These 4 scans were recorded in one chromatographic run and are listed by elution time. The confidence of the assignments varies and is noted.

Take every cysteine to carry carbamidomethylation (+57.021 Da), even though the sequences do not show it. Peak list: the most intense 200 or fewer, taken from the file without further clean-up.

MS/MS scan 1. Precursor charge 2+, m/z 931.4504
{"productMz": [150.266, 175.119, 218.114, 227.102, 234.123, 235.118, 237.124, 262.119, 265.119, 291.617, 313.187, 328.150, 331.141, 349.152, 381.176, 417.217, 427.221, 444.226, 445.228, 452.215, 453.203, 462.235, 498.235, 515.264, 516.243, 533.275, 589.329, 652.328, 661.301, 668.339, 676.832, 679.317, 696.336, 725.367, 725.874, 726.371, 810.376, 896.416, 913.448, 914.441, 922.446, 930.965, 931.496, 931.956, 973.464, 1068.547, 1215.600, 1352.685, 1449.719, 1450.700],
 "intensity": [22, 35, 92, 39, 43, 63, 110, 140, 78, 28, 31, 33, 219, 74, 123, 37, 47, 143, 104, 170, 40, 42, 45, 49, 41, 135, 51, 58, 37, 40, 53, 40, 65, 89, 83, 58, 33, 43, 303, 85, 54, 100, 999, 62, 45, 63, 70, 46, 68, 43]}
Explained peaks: -
Suggested sequence: no reliable match

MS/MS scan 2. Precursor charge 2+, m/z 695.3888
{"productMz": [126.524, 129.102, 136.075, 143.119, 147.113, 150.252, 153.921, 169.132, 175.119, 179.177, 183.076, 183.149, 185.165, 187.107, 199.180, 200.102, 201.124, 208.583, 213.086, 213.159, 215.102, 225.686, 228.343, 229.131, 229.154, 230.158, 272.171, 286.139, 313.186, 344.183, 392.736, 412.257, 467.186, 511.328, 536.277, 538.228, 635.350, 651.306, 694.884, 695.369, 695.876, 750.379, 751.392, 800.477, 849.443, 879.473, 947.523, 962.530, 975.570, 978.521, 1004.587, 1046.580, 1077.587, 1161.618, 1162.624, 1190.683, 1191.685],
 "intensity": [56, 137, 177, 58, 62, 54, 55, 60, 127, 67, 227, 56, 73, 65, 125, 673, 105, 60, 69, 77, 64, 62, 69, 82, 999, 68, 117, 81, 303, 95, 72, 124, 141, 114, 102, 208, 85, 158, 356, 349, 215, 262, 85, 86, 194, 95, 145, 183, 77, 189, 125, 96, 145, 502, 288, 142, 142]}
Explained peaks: -
Suggested sequence: no peptide assigned

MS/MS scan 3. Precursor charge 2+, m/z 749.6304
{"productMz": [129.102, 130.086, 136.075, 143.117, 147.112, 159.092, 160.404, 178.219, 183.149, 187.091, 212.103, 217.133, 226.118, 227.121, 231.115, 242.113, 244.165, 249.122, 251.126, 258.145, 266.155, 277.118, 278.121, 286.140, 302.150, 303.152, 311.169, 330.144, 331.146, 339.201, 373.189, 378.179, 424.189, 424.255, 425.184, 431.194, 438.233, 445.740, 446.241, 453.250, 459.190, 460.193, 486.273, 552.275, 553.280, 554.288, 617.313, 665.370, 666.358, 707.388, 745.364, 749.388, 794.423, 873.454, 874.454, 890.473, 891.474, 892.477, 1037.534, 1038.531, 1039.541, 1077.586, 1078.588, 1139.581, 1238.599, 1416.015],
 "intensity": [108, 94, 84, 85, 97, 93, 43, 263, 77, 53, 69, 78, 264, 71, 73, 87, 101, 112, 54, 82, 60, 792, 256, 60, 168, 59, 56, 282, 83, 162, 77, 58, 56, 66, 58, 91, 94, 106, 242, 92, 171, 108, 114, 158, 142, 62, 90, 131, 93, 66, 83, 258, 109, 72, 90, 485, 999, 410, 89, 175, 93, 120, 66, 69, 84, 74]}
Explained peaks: -
Suggested sequence: unidentified

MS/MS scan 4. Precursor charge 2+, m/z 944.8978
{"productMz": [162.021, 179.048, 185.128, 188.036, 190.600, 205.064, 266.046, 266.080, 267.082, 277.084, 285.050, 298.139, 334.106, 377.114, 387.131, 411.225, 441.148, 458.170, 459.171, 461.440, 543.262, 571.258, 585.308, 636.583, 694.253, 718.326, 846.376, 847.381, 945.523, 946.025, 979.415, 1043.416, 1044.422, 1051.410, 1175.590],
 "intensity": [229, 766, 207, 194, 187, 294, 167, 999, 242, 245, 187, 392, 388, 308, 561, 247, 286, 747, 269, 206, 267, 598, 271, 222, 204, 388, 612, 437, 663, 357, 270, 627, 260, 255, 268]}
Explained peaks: -
Suggested sequence: no confident match

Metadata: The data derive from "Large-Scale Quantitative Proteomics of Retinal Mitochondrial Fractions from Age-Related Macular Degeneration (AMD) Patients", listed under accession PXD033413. Taxonomy: Homo sapiens. Conditions of this sample: material: retinal pigment epithelium, organelle-enriched fraction; clinical group: early AMD (Minnesota Grading System stage 2). Enzymatic digestion was performed using trypsin. The experiment used Orbitrap Fusion Lumos as its mass spectrometer.